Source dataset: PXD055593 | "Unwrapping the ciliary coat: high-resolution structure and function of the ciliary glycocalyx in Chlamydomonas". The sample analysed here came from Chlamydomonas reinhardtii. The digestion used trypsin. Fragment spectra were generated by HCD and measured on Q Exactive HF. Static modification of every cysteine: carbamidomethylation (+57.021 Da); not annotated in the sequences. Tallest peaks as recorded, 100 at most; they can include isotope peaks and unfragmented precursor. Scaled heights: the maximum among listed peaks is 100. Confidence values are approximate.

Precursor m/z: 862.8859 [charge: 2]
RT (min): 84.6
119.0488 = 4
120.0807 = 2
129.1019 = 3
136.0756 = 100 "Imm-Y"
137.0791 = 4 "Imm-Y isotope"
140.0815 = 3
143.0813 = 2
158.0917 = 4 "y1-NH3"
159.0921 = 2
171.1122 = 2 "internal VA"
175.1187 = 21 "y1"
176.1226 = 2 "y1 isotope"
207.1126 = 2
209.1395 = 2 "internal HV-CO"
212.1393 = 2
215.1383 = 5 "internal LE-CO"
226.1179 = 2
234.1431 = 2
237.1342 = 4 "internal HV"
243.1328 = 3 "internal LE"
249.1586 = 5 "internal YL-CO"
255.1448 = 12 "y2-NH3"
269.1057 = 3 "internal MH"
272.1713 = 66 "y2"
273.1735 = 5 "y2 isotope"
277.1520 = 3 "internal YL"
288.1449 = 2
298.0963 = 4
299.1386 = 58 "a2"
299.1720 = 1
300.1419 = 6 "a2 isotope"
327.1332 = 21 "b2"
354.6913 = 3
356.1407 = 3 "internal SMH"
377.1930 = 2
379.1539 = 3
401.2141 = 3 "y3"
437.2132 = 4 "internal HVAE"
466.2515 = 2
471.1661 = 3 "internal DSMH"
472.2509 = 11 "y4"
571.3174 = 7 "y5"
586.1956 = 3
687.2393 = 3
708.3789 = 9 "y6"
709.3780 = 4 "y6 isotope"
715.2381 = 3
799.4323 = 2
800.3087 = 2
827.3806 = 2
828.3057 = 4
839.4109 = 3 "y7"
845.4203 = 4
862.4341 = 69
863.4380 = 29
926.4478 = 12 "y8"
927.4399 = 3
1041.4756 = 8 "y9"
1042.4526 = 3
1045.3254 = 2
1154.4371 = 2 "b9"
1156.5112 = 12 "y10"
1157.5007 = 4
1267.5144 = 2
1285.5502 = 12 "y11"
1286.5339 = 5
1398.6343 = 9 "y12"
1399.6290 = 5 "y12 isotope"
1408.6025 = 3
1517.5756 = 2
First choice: YYLEDDSMHVAEPR - 99%
Molecular formula: C75H109N19O26S | Error: +3.5 ppm | Intensity explained: 70% | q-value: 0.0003 | Measured neutral mass: 1723.757 Da | Cleavage: one end was not made by the enzyme | Stretches of unproven order: none